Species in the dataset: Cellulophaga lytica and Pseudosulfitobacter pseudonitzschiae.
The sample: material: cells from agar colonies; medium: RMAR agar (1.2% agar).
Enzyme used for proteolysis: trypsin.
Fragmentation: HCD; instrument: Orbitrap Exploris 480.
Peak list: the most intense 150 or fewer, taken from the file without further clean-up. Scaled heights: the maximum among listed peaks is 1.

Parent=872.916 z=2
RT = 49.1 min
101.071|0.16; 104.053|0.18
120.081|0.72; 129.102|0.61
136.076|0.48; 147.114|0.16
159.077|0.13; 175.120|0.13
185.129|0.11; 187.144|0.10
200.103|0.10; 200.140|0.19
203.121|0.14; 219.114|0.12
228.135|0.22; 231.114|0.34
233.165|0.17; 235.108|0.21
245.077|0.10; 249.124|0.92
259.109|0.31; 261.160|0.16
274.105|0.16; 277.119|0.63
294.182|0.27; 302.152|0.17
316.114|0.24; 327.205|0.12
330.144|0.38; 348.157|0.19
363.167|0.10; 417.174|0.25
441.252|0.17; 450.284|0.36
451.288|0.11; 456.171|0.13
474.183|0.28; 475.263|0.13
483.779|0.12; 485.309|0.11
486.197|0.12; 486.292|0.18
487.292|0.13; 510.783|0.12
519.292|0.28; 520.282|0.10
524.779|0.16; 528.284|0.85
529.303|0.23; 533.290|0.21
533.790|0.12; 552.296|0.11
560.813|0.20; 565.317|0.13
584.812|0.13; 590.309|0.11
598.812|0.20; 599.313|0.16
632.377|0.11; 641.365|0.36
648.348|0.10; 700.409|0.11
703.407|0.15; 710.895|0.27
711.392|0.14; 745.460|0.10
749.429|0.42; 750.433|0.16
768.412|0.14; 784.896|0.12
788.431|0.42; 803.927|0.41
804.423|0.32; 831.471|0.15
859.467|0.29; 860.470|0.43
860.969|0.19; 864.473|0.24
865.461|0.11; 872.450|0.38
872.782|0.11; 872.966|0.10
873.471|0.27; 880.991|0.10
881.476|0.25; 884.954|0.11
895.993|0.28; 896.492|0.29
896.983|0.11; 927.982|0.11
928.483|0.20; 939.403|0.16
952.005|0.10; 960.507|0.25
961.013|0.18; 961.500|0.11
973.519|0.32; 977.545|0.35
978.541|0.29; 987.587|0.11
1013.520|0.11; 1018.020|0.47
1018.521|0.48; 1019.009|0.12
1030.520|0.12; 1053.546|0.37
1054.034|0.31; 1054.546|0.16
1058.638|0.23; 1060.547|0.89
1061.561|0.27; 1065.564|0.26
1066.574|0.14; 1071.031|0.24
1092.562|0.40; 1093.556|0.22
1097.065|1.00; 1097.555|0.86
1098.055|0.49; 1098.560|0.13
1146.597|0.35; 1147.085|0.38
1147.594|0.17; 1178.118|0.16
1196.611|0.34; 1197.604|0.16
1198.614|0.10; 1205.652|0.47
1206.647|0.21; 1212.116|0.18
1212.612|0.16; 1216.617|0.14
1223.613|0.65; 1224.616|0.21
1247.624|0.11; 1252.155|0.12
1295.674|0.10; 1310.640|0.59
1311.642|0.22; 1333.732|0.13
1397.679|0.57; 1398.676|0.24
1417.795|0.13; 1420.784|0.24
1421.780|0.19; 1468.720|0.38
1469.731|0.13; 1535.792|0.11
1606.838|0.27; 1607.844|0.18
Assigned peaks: 120.081 is F immonium; 129.102 is y(1)-H2O; 136.076 is Y immonium; 147.114 is y(1); 249.124 is a(2); 259.109 is b(2)-H2O; 277.119 is b(2); 294.182 is y(2); 330.144 is b(3)-H2O; 348.157 is b(3); 417.174 is b(4)-H2O; 441.252 is y(3); 528.284 is y(4); 641.365 is y(5); 788.431 is y(6); 859.467 is y(7); 973.519 is y(8); 1060.547 is y(9); 1223.613 is y(10); 1224.616 is y(10) isotope; 1310.640 is y(11); 1311.642 is y(11) isotope; 1397.679 is y(12); 1398.676 is y(12) isotope; 1468.720 is y(13); 1469.731 is y(13) isotope
First choice: EFASSYSNAFISFFK (0.99)
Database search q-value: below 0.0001 | From protein: (P)ppGpp synthetase I, SpoT/RelA (Celly_0277, F0RH74) | Position in protein: 552-566 | Neutral mass: 1743.817 Da | Stretches of unproven order: E1-F2